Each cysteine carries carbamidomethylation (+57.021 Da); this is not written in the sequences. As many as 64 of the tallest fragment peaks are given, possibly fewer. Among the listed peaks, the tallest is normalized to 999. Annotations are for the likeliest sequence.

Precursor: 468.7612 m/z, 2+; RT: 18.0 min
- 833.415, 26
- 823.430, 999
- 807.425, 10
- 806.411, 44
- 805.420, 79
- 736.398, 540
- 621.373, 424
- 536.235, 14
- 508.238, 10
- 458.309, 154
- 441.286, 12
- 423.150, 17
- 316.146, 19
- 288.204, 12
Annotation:
288.20,y2
458.31,y4
621.37,y5
736.40,y6
823.43,y7
316.15,b3
536.24,b5
441.29,y4-NH3
805.42,y7-H2O
806.41,y7-NH3
508.24,a5
423.15,internal-SDYG
Best match: ISDYGLIR - 0.99
Mods: none; Formula: C42H69N11O13; Error: +0.2 ppm; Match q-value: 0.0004; Taxon: Pichia kluyveri; Precursor neutral mass: 935.508 Da; Order taken from the database: I7-R8

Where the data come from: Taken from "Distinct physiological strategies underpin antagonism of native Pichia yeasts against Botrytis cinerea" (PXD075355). Species listed for the study: Pichia kudriavzevii and Pichia kluyveri. Experimental condition: material: cells from culture; treatment: mono-culture. Digestion enzyme: trypsin. The spectra were recorded on timsTOF Pro.